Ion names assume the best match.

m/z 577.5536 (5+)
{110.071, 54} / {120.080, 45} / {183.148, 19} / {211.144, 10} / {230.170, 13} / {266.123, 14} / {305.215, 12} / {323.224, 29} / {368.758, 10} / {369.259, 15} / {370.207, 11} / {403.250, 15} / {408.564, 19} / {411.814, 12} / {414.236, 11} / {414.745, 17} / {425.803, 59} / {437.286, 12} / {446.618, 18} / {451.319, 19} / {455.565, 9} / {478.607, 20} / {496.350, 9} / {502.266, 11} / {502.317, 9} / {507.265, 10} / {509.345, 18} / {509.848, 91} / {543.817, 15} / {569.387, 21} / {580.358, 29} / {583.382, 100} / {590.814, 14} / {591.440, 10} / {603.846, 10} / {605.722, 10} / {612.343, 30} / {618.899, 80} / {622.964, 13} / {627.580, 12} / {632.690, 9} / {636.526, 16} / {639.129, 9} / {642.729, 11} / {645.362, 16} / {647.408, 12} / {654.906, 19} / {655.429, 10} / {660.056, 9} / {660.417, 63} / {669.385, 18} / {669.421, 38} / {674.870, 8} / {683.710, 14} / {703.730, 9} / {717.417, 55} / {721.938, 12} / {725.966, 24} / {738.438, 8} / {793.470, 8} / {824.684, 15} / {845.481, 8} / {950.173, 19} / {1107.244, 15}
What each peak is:
451.32: y1 +K(tmtpro)
580.36: y2 +E
717.42: y3 +H
845.48: y4 +Q
543.82: y6^2 +QL
612.34: y7^2 +H
408.56: y7^3
478.61: y9^3 +PI
369.26: b1^2 +(tmtpro)-K(tmtpro)
425.80: b2^2 +L
509.85: b4^2 +PA
583.38: b5^2 +F
618.90: b6^2 +A
669.42: b7^2 +T
725.97: b8^2 +I
642.73: b12^3
414.24: y4-H2O^2
660.42: b7-H2O^2
183.15: int(LP-CO)
211.14: int(LP)
266.12: int(HQ)
370.21: int(QLQ)
507.27: int(HQLQ)
110.07: immonium H
120.08: immonium F
305.22: whole tag
Ranked matches:
1. (tmtpro)-K(tmtpro)LPAFATIPIHQLQHEK(tmtpro): 99%
Error: +0.0 ppm | Explained intensity: 63% | Backbone bonds with an ion: 14 of 16 | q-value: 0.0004 | Precursor neutral mass: 2882.732 Da

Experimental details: Sample source (organism): Homo sapiens. Sample details: run type: fraction series; material: spinal cord tissue; extract: high-pH reversed-phase peptide fraction; fraction: 49. Enzyme used for proteolysis: trypsin. The peptide ions were fragmented by HCD; the mass spectrometer was Orbitrap Astral.